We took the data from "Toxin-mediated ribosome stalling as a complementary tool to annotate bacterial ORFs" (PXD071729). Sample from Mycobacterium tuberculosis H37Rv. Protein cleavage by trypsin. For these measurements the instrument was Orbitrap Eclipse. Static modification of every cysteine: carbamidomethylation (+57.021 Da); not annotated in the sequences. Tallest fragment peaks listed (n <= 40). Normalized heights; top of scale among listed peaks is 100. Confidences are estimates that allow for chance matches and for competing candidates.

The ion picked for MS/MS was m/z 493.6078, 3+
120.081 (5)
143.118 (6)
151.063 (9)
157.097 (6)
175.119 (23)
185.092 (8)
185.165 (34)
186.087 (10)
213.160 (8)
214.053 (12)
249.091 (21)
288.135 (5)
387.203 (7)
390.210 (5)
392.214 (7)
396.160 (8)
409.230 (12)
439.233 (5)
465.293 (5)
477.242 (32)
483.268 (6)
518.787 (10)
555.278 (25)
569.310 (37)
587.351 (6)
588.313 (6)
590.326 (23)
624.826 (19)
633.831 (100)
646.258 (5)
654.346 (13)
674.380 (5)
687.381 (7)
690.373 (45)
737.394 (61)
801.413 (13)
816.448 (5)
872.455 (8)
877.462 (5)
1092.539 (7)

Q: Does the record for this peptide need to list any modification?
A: No, nothing to report.

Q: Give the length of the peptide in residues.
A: Residues: 13.

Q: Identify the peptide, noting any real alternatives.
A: VLETAASLREPHR (prob. 0.99)

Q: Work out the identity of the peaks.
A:
- y(1), 175.119
- a(2), 185.165
- b(2), 213.160
- y(3), 409.230
- y(7)-NH3++, 439.233
- y(8)++, 483.268
- y(9)++, 518.787
- y(10)++, 569.310
- y(11)-H2O++, 624.826
- y(11)++, 633.831
- b(7)-H2O, 654.346
- y(12)++, 690.373
- y(7)-NH3, 877.462
Probably co-isolated: TM[Oxidation]FISGASR, charge 2, m/z 493.24; its peaks: b(2) 249.091, y(4) 390.210, b(3) 396.160, y(5) 477.242, y(6) 590.326, y(7) 737.394